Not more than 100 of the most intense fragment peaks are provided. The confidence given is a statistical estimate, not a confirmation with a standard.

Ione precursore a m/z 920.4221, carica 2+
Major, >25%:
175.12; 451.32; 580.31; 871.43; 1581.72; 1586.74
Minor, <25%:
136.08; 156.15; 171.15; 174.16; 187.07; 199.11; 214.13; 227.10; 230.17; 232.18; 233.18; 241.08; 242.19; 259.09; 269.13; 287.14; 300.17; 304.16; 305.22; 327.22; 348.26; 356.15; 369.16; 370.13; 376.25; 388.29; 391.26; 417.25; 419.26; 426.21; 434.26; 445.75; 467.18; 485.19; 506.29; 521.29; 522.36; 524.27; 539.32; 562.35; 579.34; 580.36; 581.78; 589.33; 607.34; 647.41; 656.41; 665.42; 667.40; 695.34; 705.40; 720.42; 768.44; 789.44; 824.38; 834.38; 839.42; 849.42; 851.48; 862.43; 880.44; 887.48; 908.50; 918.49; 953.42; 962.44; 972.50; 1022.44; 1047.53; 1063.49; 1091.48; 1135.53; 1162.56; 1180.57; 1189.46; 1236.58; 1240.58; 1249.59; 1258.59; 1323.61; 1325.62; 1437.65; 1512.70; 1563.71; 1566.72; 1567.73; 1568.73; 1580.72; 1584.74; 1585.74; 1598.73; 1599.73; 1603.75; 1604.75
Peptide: (tmtpro)-NSTLS(ph)EEDYIER
Chance of being right: 99%
Other contenders: n/a
Modifications: a TMTpro tag on the N-terminus and phosphorylation on S5
Molecular formula: C68[13C]7H120N17[15N]2O32P
Monoisotopic mass: 1838.8260 Da
Share of listed intensity explained: 39%
Bond coverage: 11 of 11
Fragment annotation:
mz,ion
175.12,y1
304.16,y2
417.25,y3
580.31,y4
695.34,y5
824.38,y6
953.42,y7
419.26,b1
506.29,b2
607.34,b3
720.42,b4
287.14,y2-NH3
1022.44,y8-H3PO4
1135.53,y9-H3PO4
1236.58,y10-H3PO4
1323.61,y11-H3PO4
589.33,b3-H2O
789.44,b5-H3PO4
918.49,b6-H3PO4
1047.53,b7-H3PO4
1162.56,b8-H3PO4
1325.62,b9-H3PO4
391.26,a1
579.34,a3
871.43,parent-H3PO4++
136.08,Imm-Y
305.22,tag ion

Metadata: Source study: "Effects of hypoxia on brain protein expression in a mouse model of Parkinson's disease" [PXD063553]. Sample organism: Mus musculus. The study tests whether chronic continuous hypoxia (11% oxygen) prevents neurodegeneration in a mouse Parkinson's disease model made by intrastriatal injection of alpha-synuclein preformed fibrils, with alpha-synuclein monomer as the control. Substantia nigra proteomes and phosphoproteomes from four groups (monomer or fibril injection, each under normoxia or hypoxia) were quantified by TMTpro multiplexing. Conditions of this sample: strain: C57BL/6J; material: substantia nigra; extract: phosphopeptide enrichment (Fe-NTA); method: TMTpro multiplex, Orbitrap LC-MS/MS; mixed conditions: alpha-synuclein monomer or preformed fibril injection, normoxia (21% oxygen) or hypoxia (11% oxygen). Proteins were cut into peptides with trypsin. Tandem mass spectra were obtained by HCD.